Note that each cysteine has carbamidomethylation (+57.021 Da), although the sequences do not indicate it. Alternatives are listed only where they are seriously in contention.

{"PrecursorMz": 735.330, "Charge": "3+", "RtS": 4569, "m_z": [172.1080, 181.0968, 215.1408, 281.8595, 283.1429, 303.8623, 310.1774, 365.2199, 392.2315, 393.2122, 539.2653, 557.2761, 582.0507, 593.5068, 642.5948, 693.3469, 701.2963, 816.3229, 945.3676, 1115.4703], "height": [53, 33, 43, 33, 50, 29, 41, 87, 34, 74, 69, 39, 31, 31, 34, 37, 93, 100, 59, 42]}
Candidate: QPAIM(ox)PGQSYGLEDGSCSYK (0.90)
Mods: oxidation on M5; Calculated monoisotopic mass: 2202.9562 Da; Share of listed intensity explained: 63%; Backbone bonds with an ion: 6 of 19; Protein match: Heterogeneous nuclear ribonucleoprotein L (HNRNPL, P14866); Species: Homo sapiens
What each peak is: 283.14: internal PGQ; 310.18: y2; 392.23: b4-H2O; 393.21: b4-NH3; 539.27: b5-H2O; 557.28: b5; 693.35: b7-H2O; 701.30: y6; 816.32: y7; 945.37: y8; 1115.47: y10

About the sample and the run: The specimen is from Homo sapiens. Enzyme: trypsin. Recorded with HCD fragmentation (instrument: Q Exactive).